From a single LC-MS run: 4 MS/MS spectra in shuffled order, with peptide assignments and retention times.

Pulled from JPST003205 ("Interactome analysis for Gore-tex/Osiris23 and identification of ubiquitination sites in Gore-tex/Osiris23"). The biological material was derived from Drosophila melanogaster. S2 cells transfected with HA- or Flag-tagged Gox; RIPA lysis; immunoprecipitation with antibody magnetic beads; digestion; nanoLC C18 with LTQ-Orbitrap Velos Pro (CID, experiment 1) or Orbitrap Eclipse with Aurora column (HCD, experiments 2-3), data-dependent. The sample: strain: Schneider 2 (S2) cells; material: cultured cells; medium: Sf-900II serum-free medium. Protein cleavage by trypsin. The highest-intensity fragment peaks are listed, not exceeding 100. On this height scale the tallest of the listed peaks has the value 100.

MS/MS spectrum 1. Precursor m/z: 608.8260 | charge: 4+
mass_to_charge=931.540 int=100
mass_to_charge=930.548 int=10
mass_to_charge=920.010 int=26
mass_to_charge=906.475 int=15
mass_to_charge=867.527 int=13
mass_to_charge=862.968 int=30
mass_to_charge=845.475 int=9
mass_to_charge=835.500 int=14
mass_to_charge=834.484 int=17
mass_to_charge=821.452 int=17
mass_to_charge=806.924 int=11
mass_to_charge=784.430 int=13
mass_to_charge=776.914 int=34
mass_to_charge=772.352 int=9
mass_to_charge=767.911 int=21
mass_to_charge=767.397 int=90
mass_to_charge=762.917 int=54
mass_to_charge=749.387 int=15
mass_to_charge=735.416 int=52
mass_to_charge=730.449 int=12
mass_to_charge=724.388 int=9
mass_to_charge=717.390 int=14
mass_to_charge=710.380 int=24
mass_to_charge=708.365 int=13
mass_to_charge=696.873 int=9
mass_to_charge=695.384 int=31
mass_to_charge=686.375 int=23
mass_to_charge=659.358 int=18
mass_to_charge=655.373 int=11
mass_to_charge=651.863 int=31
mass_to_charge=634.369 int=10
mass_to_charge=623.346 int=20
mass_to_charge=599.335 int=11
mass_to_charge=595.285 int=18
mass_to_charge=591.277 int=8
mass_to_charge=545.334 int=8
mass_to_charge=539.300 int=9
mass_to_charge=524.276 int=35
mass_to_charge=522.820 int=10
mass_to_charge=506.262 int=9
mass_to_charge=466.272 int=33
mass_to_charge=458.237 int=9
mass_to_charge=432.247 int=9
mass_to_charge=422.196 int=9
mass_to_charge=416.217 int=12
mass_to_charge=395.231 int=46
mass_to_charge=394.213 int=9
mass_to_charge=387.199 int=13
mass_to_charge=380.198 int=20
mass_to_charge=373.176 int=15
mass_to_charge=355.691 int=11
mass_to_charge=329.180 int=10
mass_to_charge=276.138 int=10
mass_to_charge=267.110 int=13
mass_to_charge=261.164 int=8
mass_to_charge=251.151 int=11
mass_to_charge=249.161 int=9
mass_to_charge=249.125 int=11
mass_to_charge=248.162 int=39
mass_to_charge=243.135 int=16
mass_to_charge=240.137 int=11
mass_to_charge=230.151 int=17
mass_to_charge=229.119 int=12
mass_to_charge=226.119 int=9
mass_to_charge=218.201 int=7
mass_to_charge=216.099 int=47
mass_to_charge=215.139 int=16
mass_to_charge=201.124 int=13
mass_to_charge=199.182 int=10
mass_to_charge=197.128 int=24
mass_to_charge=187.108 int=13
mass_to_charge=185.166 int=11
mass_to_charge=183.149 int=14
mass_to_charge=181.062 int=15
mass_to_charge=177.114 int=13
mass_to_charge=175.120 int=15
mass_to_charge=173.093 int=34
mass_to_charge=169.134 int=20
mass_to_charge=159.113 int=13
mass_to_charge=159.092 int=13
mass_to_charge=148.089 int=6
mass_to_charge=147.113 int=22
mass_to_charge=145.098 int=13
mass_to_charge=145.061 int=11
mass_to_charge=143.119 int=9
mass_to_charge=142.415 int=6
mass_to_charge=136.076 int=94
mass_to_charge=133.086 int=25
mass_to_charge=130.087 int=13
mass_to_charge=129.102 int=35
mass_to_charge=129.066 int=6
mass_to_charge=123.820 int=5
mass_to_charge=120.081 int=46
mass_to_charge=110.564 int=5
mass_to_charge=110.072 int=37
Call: SQLEHILLRPDSYIGSVEFTK
Probability correct: 99%
Could also be: none found
Identified fragments: y1 147.113, y2 248.162, y3 395.231, y4 524.276, y5 623.346, y6 710.380, y6++ 355.691, y7 767.397, y15++ 862.968, b2 216.099, b3 329.180, b5 595.285, b6 708.365, b7 821.452, b11++ 651.863, b12++ 695.384, b13++ 776.914, y1-H2O 129.102, y1-NH3 130.087, y2-H2O 230.151, y4-H2O 506.262, y7-H2O 749.387, b12-H2O++ 686.375, b13-H2O++ 767.911, int(GS) 145.061, int(SV-CO) 159.113, int(SV) 187.108, int(VE-CO) 201.124, int(LE-CO) 215.139, int(VE) 229.119, int(LE) 243.135, int(FT) 249.125, int(HI) 251.151, int(EH) 267.110, int(GSVE) 373.176, immonium H 110.072, immonium F 120.081, immonium Y 136.076
RT (min): 37.9

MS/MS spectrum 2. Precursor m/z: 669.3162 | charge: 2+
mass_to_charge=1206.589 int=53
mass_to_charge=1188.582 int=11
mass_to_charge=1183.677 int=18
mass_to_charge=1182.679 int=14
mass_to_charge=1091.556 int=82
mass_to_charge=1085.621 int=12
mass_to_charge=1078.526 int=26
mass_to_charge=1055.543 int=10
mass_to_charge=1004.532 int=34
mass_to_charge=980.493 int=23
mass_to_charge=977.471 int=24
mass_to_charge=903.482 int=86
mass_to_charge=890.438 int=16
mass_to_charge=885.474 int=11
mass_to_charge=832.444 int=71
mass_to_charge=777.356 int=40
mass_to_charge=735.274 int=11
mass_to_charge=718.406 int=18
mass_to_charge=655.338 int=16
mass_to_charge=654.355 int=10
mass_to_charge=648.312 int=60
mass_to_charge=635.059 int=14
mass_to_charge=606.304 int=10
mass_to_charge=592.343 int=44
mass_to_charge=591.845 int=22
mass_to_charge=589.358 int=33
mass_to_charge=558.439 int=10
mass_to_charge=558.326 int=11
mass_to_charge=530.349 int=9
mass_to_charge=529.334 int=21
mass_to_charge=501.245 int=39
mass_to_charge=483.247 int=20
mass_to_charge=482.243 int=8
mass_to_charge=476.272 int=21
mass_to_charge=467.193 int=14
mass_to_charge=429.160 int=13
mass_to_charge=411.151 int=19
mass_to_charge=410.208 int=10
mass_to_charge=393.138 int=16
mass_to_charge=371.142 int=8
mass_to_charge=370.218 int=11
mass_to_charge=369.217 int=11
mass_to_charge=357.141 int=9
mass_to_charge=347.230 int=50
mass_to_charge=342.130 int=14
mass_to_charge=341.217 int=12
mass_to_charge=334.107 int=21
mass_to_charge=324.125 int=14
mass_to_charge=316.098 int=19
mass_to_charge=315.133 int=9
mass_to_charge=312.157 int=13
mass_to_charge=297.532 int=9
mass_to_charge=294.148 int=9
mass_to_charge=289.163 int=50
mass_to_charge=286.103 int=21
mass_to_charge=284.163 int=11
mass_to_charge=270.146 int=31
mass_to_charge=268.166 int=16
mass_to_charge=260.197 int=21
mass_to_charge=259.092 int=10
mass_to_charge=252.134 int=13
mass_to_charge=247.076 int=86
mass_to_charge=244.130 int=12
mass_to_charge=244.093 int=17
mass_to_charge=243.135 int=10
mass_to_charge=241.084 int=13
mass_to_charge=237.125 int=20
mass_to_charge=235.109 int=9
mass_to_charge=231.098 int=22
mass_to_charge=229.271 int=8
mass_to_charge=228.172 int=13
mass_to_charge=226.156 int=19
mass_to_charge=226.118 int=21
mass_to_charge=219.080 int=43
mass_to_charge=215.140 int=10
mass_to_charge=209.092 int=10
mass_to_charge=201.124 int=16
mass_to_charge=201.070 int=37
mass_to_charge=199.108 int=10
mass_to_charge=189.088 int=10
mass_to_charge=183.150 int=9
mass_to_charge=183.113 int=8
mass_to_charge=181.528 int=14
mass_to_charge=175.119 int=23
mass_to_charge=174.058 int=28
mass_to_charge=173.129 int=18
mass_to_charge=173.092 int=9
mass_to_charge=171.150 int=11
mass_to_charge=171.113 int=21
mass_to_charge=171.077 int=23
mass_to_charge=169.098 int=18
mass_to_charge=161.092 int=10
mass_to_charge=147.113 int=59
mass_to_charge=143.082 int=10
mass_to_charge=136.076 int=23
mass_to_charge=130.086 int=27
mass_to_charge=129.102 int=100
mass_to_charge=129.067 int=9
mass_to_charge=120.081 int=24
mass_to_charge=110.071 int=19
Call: MDSTANELESIK
Probability correct: 99%
Could also be: none found
Identified fragments: y1 147.113, y2 260.197, y3 347.230, y4 476.272, y5 589.358, y6 718.406, y7 832.444, y8 903.482, y9 1004.532, y10 1091.556, y11 1206.589, b2 247.076, b3 334.107, y1-H2O 129.102, y1-NH3 130.086, y8-H2O 885.474, y11-H2O 1188.582, b3-H2O 316.098, a2 219.080, int(ANE) 315.133
RT (min): 28.8

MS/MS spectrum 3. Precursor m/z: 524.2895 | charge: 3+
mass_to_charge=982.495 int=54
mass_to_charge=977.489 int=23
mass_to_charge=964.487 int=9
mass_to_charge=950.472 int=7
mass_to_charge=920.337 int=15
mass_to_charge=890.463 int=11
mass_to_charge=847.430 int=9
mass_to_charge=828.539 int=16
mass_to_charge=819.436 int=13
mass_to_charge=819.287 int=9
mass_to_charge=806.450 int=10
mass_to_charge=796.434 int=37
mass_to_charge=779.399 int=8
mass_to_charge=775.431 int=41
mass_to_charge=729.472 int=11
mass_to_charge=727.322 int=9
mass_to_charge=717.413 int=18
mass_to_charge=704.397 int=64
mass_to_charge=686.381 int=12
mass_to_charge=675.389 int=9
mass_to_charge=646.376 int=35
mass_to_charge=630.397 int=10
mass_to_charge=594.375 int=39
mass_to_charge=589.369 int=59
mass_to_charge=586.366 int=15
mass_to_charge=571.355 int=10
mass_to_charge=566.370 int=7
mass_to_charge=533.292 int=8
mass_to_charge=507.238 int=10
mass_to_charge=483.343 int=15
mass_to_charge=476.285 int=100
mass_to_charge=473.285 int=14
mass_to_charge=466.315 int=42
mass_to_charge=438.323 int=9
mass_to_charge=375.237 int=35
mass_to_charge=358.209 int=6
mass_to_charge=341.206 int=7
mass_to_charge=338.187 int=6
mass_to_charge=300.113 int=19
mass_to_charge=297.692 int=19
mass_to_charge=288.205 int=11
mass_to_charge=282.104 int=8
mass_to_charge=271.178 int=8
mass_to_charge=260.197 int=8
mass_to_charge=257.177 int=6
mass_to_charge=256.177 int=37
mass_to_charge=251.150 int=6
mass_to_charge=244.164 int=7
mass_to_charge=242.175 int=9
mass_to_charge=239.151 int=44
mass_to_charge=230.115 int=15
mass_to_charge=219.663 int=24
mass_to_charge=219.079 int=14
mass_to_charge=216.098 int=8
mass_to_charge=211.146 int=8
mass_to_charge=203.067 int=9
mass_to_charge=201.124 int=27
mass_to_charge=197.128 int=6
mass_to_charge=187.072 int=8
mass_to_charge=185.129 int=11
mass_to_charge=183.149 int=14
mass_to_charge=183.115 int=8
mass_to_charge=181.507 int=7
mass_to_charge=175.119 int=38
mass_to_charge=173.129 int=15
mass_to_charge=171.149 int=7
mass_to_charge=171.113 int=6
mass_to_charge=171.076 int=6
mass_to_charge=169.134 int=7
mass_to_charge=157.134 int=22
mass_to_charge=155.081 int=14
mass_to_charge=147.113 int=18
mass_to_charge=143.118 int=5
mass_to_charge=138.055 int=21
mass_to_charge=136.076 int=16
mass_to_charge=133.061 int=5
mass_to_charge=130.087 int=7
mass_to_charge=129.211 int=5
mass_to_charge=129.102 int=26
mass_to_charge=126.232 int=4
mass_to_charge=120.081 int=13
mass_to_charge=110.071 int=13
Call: VRPLQSDADLTSLR
Probability correct: 99%
Could also be: none found
Identified fragments: y1 175.119, y2 288.205, y3 375.237, y4 476.285, y5 589.369, y6 704.397, y7 775.431, y8 890.463, y9 977.489, b2 256.177, b4 466.315, b5 594.375, b5++ 297.692, b6++ 341.206, b7 796.434, b9 982.495, y2-NH3 271.178, y3-NH3 358.209, y5-H2O 571.355, y6-H2O 686.381, b2-NH3 239.151, b2-NH3++ 120.081, b9-H2O 964.487, a4 438.323, int(SL-CO) 173.129, int(SL-H2O) 183.115, int(PL-CO) 183.149, int(DA) 187.072, int(SL) 201.124, int(SD) 203.067, int(PL) 211.146, int(QS) 216.098
RT (min): 29.8

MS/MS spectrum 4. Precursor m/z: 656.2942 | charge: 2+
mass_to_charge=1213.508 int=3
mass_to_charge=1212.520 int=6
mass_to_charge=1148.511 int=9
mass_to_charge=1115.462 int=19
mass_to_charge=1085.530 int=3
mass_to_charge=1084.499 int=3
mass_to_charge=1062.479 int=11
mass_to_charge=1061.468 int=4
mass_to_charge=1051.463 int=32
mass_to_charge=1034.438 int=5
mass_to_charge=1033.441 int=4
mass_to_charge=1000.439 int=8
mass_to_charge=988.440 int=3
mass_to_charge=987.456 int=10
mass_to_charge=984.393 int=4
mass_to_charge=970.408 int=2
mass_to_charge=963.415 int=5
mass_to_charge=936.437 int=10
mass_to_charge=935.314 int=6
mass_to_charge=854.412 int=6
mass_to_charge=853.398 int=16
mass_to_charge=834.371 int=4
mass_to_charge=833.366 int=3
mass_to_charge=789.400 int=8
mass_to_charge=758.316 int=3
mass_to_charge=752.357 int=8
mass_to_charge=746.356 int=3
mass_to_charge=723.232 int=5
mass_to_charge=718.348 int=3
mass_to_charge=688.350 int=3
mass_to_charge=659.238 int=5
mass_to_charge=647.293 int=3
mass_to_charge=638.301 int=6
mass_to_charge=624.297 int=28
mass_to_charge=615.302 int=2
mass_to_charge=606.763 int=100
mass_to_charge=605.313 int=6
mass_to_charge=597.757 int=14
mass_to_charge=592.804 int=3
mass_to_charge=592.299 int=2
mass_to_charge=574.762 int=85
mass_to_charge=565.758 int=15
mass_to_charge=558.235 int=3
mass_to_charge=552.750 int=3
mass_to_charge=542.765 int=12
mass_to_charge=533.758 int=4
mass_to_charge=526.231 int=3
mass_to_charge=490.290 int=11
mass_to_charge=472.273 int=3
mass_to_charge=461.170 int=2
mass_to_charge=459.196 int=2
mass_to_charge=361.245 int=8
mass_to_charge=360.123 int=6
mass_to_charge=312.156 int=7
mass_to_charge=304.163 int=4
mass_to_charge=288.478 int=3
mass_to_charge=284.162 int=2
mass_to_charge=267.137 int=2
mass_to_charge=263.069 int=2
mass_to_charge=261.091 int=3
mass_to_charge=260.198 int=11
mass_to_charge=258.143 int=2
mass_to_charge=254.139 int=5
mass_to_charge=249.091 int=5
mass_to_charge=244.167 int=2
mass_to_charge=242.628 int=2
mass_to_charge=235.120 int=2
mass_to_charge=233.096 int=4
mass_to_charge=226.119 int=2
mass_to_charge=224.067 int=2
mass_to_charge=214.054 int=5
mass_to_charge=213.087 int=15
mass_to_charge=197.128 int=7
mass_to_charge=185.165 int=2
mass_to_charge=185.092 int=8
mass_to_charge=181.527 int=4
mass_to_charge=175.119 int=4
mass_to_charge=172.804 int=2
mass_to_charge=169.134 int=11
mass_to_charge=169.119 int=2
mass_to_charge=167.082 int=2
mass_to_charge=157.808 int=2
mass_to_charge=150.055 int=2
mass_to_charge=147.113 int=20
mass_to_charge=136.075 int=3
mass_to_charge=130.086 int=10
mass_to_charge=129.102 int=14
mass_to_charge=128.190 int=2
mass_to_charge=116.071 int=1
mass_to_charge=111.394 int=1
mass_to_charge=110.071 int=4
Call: VPDM[+15.9949]TM[+15.9949]DETLK
Probability correct: 99%
Could also be: none found
Identified fragments: y1 147.113, y2 260.198, y3 361.245, y4 490.290, y5 605.313, y6 752.357, y7 853.398, y8 1000.439, y9 1115.462, y9++ 558.235, y10 1212.520, y10++ 606.763, b2 197.128, b3 312.156, b4 459.196, y1-H2O 129.102, y1-NH3 130.086, y4-H2O 472.273, y6-CH4SO 688.350, y7-CH4SO 789.400, y8-CH4SO 936.437, y9-CH4SO 1051.463, y10-CH4SO 1148.511, y10-CH4SO++ 574.762, y10-H2O++ 597.757, a2 169.134, a3 284.162, p-CH4SO++ 624.297, p-H2O++ 647.293, int(PDM[+15.9949]) 360.123, int(PDM[+15.9949]T) 461.170, int(PDM[+15.9949]TM[+15.9949]D) 723.232
RT (min): 19.5